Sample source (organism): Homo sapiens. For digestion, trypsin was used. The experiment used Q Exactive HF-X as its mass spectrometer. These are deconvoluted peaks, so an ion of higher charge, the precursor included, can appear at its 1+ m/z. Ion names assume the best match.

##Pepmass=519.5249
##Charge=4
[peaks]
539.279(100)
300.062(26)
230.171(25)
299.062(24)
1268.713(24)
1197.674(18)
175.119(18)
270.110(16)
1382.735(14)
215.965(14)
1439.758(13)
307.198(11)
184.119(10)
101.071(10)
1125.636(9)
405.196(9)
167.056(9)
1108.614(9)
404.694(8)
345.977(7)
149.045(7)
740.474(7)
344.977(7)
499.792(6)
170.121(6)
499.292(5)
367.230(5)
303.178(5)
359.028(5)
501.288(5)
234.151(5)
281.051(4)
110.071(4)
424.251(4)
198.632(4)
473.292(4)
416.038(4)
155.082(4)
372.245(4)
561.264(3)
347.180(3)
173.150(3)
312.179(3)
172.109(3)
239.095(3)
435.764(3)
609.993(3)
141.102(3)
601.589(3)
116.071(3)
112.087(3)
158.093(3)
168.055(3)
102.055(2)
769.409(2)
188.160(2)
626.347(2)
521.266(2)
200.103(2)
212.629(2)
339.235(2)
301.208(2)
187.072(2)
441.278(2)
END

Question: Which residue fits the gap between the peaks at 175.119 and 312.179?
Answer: The separation is 137.060, consistent with histidine (H) at residue mass 137.059.

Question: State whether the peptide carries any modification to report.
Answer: Yes (a TMT 6/10/11-plex tag on the N-terminus and a TMT 6/10/11-plex tag on K13).

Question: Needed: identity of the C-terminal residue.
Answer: Arginine [R].

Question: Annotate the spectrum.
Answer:
  539.279 b3
  230.171 tag ion
  175.119 y1
  270.110 internal-GDP
  1382.735 y10
  1439.758 y11
  184.119 b1(2+)
  101.071 Q immonium
  1125.636 y7
  1108.614 y7-17
  404.694 b6(2+)
  740.474 y4
  499.792 y6(2+) 13C
  499.292 y6(2+)
  367.230 b1
  110.071 H immonium
  424.251 b2
  155.082 internal-PG
  347.180 b5(2+)
  312.179 y2
  172.109 internal-AQ-28
  112.087 R-17 immonium
  158.093 y1-17
  102.055 E immonium
  521.266 b3-18
  200.103 internal-AQ
  212.629 b2(2+)
  339.235 a1
  187.072 internal-DA

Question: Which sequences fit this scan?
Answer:
#1 [TMT6plex]-HGDPGDAAQQEAK[TMT6plex]HR	99%

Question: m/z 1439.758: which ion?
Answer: At m/z 1439.758 the ion is y11, which denotes the last 11 residues (GDAAQQEAKHR), charge 1+.

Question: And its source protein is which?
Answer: Programmed cell death protein 5 (PDCD5, O14737), residues 21 to 35.